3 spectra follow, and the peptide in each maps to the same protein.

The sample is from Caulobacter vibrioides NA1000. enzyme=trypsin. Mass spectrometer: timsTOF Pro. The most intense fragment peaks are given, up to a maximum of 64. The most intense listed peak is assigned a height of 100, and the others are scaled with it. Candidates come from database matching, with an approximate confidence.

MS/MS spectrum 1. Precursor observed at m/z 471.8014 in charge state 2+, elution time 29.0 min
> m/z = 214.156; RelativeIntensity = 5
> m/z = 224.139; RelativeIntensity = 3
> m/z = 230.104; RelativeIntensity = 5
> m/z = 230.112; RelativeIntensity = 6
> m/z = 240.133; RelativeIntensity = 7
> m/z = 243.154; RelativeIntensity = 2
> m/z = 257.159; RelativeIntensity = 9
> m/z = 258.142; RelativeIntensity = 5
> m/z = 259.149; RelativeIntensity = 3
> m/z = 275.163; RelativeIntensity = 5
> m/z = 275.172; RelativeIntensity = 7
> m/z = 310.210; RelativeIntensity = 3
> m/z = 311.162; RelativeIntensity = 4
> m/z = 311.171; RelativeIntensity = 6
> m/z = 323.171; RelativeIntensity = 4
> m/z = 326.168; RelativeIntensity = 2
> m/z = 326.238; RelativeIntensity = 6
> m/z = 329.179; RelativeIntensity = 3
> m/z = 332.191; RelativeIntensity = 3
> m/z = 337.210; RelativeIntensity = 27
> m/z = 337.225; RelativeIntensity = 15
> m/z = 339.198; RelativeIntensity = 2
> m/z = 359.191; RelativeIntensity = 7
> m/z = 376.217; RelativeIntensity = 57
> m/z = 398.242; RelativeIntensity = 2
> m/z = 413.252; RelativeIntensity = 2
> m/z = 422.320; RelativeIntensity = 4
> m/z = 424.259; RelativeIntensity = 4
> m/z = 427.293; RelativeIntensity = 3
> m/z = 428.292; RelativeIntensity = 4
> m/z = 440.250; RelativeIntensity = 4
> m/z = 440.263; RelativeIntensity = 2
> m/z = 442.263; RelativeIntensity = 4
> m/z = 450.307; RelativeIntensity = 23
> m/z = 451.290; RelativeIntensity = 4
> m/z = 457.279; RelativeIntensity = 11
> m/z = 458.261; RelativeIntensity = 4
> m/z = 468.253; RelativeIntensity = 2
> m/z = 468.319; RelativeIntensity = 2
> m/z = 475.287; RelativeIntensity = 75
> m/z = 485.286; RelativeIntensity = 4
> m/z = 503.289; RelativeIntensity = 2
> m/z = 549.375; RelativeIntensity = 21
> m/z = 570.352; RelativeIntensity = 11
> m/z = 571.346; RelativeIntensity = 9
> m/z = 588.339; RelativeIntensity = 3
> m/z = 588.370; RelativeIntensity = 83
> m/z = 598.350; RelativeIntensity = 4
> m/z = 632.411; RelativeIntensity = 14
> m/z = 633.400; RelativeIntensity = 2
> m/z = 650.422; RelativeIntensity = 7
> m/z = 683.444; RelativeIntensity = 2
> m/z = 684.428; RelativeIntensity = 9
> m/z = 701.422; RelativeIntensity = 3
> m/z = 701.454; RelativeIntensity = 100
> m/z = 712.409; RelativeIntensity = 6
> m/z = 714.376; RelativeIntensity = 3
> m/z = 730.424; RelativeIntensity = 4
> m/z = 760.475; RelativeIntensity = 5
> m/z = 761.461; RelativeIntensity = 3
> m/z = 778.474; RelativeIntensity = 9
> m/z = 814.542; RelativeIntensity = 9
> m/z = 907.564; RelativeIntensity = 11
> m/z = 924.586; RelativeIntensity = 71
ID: QILLVTQK (prob. 0.99)
Peak labels:
a(2)	214.156
b(2)-H2O	224.139
int(TQ)	230.112
y(2)-H2O	257.159
y(2)-NH3	258.142
y(2)	275.172
int(VTQ-H2O)	311.171
int(VTQ)	329.179
b(3)-H2O	337.225
y(3)-NH3	359.191
y(3)	376.217
int(LLVT)	427.293
int(LVTQ)	442.263
b(4)-H2O	450.307
b(4)-NH3	451.290
y(4)-H2O	457.279
y(4)-NH3	458.261
b(4)	468.319
y(4)	475.287
b(5)-H2O	549.375
y(5)-H2O	570.352
y(5)-NH3	571.346
y(5)	588.370
b(6)-H2O	650.422
y(6)-H2O	683.444
y(6)-NH3	684.428
y(6)	701.454
b(7)-H2O	778.474
y(7)	814.542

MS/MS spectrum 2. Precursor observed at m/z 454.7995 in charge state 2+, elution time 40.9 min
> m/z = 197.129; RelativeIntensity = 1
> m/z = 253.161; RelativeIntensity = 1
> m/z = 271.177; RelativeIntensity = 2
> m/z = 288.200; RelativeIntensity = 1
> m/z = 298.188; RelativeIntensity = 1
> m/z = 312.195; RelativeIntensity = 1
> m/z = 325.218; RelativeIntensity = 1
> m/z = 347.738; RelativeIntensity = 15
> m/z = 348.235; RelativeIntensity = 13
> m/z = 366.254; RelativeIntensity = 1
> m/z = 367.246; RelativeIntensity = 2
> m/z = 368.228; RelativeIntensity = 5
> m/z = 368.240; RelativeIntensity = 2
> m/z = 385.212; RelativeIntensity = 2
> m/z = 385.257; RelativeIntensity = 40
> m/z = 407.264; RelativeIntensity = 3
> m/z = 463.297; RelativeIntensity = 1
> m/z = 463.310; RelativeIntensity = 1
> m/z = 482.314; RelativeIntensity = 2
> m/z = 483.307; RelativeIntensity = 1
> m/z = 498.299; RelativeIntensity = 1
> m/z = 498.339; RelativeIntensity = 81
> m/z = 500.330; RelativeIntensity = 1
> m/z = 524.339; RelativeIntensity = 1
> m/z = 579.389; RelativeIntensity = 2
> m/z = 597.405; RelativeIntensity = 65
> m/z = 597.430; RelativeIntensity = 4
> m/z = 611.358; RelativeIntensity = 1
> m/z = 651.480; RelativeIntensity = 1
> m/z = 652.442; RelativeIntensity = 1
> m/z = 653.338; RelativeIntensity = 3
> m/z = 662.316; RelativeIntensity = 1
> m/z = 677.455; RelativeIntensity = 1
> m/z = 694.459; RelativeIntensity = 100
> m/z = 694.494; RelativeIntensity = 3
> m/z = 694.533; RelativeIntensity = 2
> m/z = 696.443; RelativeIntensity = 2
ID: TLPVLPLR (prob. 0.99)
Peak labels:
b(2)-H2O	197.129
y(2)-NH3	271.177
y(2)	288.200
b(3)	312.195
y(6)++	347.738
y(3)-H2O	367.246
y(3)-NH3	368.228
y(3)	385.257
int(PVLP)	407.264
y(4)	498.339
b(5)	524.339
y(5)	597.405
y(6)	694.459

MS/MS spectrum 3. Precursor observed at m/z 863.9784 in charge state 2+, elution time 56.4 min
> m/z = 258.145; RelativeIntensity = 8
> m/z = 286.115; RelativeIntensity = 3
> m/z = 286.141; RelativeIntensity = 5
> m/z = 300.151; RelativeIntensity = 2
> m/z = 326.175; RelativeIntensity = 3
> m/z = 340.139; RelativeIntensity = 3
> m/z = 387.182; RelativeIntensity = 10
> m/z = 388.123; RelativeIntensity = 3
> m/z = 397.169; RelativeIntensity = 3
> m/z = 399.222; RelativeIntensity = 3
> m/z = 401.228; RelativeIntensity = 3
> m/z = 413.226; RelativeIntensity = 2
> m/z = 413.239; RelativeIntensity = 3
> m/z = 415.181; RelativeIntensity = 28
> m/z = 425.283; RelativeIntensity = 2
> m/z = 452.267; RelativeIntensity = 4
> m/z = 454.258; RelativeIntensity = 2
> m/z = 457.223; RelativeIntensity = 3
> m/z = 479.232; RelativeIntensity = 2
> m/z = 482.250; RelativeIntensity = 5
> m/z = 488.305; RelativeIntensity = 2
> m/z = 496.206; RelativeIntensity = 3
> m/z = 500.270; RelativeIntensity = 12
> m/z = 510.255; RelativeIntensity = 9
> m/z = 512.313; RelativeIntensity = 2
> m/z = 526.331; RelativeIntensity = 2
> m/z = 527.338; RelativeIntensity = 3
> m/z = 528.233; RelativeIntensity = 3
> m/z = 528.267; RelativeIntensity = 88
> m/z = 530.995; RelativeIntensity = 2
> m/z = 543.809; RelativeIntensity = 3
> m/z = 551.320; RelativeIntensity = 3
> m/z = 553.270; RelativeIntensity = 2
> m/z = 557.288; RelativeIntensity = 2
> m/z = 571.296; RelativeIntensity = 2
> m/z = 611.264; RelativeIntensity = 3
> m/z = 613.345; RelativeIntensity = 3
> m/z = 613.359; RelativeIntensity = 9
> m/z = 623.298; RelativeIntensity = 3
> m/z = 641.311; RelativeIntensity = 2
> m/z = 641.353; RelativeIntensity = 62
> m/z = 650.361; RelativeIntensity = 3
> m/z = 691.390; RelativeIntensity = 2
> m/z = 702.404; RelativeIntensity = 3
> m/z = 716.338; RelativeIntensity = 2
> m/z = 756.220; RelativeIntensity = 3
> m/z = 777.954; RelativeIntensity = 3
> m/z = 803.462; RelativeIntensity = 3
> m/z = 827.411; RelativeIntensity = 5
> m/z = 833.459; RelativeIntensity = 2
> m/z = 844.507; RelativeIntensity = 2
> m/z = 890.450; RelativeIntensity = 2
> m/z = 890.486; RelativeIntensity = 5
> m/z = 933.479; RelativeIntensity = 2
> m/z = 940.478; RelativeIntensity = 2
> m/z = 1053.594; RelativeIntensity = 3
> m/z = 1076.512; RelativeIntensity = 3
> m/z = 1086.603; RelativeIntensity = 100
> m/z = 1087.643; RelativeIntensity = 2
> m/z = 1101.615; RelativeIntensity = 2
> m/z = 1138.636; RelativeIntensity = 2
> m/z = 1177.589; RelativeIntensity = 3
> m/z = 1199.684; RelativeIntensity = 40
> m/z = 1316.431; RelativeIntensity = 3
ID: DGLEIIPVSTVDEVLK (prob. 0.99)
Peak labels:
a(3)	258.145
b(3)	286.141
b(4)-H2O	397.169
int(GLEI)	413.239
b(4)	415.181
y(4)	488.305
a(5)	500.270
b(5)-H2O	510.255
b(5)	528.267
y(10)++	543.809
a(6)	613.359
b(6)	641.353
y(6)	702.404
y(14)++	777.954
y(7)	803.462
y(8)	890.486
y(10)	1086.603
y(11)	1199.684

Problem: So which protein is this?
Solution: Lon protease (lon, B8GX12).

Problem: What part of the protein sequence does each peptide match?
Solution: TLPVLPLR (6-13), QILLVTQK (45-52), DGLEIIPVSTVDEVLK (748-763).

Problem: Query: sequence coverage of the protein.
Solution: Sequence coverage: 32/799 residues, 4%.